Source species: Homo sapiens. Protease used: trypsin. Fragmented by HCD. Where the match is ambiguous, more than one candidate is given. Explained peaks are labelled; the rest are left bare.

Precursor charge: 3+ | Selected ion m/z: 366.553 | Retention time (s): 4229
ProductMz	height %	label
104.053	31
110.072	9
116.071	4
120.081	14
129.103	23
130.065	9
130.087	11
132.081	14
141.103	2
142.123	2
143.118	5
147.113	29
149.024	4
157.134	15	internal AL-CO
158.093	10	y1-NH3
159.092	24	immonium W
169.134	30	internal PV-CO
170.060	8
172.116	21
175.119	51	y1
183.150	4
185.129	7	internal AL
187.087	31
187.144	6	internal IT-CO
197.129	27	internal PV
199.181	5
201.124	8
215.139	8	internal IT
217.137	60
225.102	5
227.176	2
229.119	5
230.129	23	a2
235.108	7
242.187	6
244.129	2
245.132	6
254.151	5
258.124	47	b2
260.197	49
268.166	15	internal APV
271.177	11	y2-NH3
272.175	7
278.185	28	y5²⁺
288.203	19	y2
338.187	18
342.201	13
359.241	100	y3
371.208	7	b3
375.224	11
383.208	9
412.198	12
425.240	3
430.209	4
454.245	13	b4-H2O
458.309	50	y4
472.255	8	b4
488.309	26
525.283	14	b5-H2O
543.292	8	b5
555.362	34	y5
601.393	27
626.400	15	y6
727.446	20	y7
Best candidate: AWITAPVALR 99%
Modified residues: none | Calculated monoisotopic mass: 1096.6393 Da | Bond coverage: 8 of 9 | Protein: Desmoglein-2 (DSG2, Q14126) | Residues: 50-59 | Measured neutral mass: 1096.637 Da